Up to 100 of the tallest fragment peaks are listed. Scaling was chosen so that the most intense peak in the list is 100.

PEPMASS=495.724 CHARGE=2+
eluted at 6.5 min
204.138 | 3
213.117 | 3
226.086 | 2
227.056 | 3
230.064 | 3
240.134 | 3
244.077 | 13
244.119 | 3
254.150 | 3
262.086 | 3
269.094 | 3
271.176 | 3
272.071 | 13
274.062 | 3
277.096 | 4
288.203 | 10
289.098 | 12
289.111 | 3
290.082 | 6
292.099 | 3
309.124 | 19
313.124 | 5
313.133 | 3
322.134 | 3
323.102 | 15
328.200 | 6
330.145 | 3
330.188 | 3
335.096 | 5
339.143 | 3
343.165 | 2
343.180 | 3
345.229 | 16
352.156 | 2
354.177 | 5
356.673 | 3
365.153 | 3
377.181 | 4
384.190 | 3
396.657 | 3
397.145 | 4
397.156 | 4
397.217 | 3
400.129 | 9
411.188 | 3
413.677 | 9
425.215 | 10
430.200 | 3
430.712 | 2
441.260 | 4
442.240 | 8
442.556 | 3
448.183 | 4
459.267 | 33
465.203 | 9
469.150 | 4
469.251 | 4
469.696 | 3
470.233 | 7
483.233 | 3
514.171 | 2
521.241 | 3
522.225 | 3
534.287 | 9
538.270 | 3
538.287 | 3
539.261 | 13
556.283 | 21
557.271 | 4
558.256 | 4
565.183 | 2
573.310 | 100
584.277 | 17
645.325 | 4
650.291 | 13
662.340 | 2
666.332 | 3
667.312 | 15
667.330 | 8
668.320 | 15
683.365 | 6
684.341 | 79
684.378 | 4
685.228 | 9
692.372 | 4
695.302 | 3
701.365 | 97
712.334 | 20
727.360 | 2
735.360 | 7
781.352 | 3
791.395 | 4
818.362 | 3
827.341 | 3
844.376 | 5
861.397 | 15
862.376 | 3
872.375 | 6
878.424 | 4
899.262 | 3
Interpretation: EC[Carbamidomethyl]QNNGLR
Estimated confidence: very high, 99%
Formula: C37H63N15O15S
Monoisotopic mass: 989.4349 Da
Share of listed intensity explained: 52%
Fragment matches: a2 (262.086); y2-NH3 (271.176); b2-H2O (272.071); y2 (288.203); internal C[Carbamidomethyl]Q (289.098); b2 (290.082); y3-NH3 (328.200); y3 (345.229); b3-H2O (400.129); y4-NH3 (442.240); y4 (459.267); b4-H2O (514.171); y5-NH3 (556.283); y5 (573.310); y6-NH3 (684.341); b6-H2O (685.228); y6 (701.365); y7-NH3 (844.376); y7 (861.397)

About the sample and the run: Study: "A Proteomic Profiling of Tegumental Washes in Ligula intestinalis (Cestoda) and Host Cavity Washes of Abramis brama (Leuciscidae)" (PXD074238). The peptides result from digestion with trypsin. Spectra from timsTOF Pro.